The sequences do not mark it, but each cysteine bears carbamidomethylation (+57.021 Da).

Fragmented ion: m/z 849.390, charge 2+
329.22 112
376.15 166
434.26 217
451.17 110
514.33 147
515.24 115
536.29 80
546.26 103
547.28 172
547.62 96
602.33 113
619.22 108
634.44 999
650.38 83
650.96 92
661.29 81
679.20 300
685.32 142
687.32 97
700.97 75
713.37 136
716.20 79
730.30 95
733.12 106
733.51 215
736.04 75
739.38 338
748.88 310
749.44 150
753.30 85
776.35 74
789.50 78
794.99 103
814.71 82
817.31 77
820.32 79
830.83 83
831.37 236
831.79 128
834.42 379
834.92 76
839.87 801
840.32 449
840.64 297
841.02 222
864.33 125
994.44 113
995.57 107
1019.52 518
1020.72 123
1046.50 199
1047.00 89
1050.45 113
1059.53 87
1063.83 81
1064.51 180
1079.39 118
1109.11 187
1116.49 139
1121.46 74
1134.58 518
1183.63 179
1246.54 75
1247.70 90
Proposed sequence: YGDDLDGQTVSLCVR
Conf.: almost certain, 99%
Intensity explained: 47%; Cleavages seen: 9 of 14; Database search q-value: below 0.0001; Source protein: ferredoxin--NADP(+) reductase (AB1Y20_020054, A0AB34JU15); Residues: 214-228; Order taken from the database: Y1-G2, G7-Q8, C13-R15
Matched peaks: 434.26 (y3) | 451.17 (b4) | 536.29 (a5) | 546.26 (b5-H2O) | 547.28 (y4) | 634.44 (y5) | 661.29 (b6-H2O) | 679.20 (b6) | 733.51 (y6) | 739.38 (y13++) | 817.31 (y7-NH3) | 834.42 (y7) | 840.32 (prec-H2O++) | 864.33 (b8) | 1019.52 (y9) | 1020.72 (y9 M+1) | 1046.50 (b10-H2O) | 1064.51 (b10) | 1134.58 (y10) | 1246.54 (b12-H2O) | 1247.70 (y11)

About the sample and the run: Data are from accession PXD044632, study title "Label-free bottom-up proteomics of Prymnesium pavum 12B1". Taxonomy: Prymnesium parvum. Conditions of this sample: strain: 12B1; material: lyophilized cell pellet; extract: tryptic peptides (urea/SDS lysate). Protease: trypsin. Tandem mass spectra were obtained on Orbitrap Fusion by means of CID fragmentation. MS2 resolution: low (0.5 m/z tolerance).